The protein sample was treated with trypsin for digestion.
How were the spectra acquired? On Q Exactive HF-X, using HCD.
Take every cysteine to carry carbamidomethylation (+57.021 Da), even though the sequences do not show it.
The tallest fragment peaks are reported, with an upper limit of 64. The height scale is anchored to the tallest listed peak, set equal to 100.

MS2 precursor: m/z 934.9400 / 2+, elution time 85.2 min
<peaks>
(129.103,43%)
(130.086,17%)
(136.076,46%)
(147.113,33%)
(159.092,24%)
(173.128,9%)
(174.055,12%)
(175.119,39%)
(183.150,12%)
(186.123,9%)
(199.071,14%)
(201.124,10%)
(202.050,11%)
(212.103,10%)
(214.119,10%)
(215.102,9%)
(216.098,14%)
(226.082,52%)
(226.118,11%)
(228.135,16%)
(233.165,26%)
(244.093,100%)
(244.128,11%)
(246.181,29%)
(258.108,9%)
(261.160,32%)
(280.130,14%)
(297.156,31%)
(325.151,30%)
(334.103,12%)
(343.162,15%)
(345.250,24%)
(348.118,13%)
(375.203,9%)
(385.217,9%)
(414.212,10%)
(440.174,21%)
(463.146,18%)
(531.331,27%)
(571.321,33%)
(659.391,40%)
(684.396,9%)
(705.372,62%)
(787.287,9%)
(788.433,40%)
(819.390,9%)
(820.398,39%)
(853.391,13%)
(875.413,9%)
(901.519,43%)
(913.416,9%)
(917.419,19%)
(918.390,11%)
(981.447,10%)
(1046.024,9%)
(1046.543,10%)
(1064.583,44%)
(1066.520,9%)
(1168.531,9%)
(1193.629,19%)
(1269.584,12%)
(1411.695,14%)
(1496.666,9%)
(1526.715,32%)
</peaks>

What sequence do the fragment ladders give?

Precursor (2+) at m/z 934.9400: neutral mass 1867.865 Da.

y ions: C-terminus first, starting mass water plus a proton (19.018):
y1 147.113: +128.095 = K
y2 246.181: +99.068 = V
y3 345.250: +99.069 = V
y4 531.331: +186.081 = W
y ion 659.391: +128.060 = possibly Q, or A + G (order not shown)
y ion 788.433: +129.042 = E
y ion 901.519: +113.086 = L/I
y ion 1064.583: +163.064 = Y
y ion 1193.629: +129.046 = E
y ion 1411.695: +218.066 = possibly A + M(+15.99), or M + S (order not shown)
y ion 1526.715: +115.020 = D
What remains between the final y ion and the whole peptide (MH+)? 342.16 = a gap, not read here

The b ions, taken from the N-terminus, build up from a proton (1.007):
b2 244.093: +243.086 = possibly D + Q, or E + N, or G + W (order not shown)
b3 343.162: +99.069 = V

That gives (243.086 Da)VD(218.066 Da)EYLE(128.060 Da)WVVK; these steps do not settle the rest. I and L are not distinguished.

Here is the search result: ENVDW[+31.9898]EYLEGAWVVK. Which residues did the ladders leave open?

- EN: calculated 243.086, observed 243.086
- W[+31.9898]: calculated 218.069, observed 218.066
- GA: calculated 128.059, observed 128.060
Its calculated mass is 1867.863 Da, and the precursor gives 1867.865.

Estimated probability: 0.90
Explained peaks:
m/z 147.113: y1+
m/z 246.181: y2+
m/z 345.250: y3+
m/z 531.331: y4+
m/z 659.391: y6+
m/z 788.433: y7+
m/z 901.519: y8+
m/z 1064.583: y9+
m/z 1193.629: y10+
m/z 1411.695: y11+
m/z 1526.715: y12+
m/z 244.093: b2+
m/z 343.162: b3+
m/z 129.103: y1-H2O+
m/z 130.086: y1-NH3+
m/z 226.082: b2-H2O+
m/z 325.151: b3-H2O+
m/z 440.174: b4-H2O+
m/z 787.287: b6-H2O+
m/z 216.098: a2+
m/z 186.123: int. NV-CO
m/z 214.119: int. NV
m/z 215.102: int. VD
m/z 258.108: int. EGA
m/z 334.103: int. DW[+31.9898]
m/z 348.118: int. W[+31.9898]E
m/z 414.212: int. GAWV
m/z 463.146: int. DW[+31.9898]E
m/z 136.076: immonium Y
m/z 159.092: immonium W